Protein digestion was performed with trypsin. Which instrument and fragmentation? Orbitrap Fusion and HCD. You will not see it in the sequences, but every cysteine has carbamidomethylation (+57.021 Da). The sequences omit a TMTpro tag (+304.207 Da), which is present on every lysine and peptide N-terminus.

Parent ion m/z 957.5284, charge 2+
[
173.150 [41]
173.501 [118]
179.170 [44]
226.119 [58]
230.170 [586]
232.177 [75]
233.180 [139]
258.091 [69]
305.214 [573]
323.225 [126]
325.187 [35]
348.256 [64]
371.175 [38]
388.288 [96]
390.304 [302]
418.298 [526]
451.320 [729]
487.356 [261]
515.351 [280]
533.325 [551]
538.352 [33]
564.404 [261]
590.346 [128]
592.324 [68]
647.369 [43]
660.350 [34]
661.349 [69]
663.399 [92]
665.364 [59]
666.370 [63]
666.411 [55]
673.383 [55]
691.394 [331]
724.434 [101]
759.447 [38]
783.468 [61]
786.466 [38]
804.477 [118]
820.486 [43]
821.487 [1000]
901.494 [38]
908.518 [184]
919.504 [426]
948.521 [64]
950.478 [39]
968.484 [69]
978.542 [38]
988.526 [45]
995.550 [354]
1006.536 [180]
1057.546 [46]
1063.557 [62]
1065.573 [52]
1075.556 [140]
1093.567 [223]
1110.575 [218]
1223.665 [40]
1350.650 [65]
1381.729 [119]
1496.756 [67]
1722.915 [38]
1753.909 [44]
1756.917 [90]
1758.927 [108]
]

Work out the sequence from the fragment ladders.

Precursor: m/z 957.5284; charge: 2+; neutral mass: 1913.042 Da.

y fragments, read from the C-terminus, starting with one water and one proton (19.018):
y1 451.320: +432.302 = K(+304.21)
y2 564.404: +113.084 = L/I
y3 724.434: +160.030 = C(+57.02)
y4 821.487: +97.053 = P
y5 908.518: +87.031 = S
y6 995.550: +87.032 = S
y7 1110.575: +115.025 = D
y8 1223.665: +113.090 = L/I
y10 1381.729: +158.064 = a gap that may be A + S, or G + T (this step gives no order)
y11 1496.756: +115.027 = D
MH+ - last y ion: 417.29 = L/I with the terminal +304.21

b-ion ladder, read starting at the N-terminus, from a single proton (1.007):
b1 418.298: +417.291 = L/I with the terminal +304.21
b2 533.325: +115.027 = D
b3 590.346: +57.021 = G
b4 691.394: +101.048 = T
b5 804.477: +113.083 = L/I
b6 919.504: +115.027 = D
b7 1006.536: +87.032 = S
b8 1093.567: +87.031 = S
b10 1350.650: +257.083 = a gap that may be C(+57.02) + P, or E + Q (this step gives no order)
Remainder from the last b ion to MH+ minus water: 545.39 = a gap that may be K(+304.21) + L/I (this step gives no order)

IDGTIDSSPCLK, calculated mass 1913.043 Da, is the peptide that was matched. Note that the steps do not separate L from I.

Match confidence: near certain, 99%
Peaks accounted for:
mz,ion
451.320,y1+
564.404,y2+
724.434,y3+
821.487,y4+
908.518,y5+
995.550,y6+
1110.575,y7+
1223.665,y8+
1381.729,y10+
1496.756,y11+
418.298,b1+
533.325,b2+
590.346,b3+
691.394,b4+
804.477,b5+
919.504,b6+
1006.536,b7+
1093.567,b8+
1350.650,b10+
673.383,b4-H2O+
786.466,b5-H2O+
901.494,b6-H2O+
988.526,b7-H2O+
1075.556,b8-H2O+
390.304,a1+
663.399,a4+
978.542,a7+
1065.573,a8+
948.521,parent-H2O++
258.091,int PC
371.175,int PCL
305.214,cleaved tag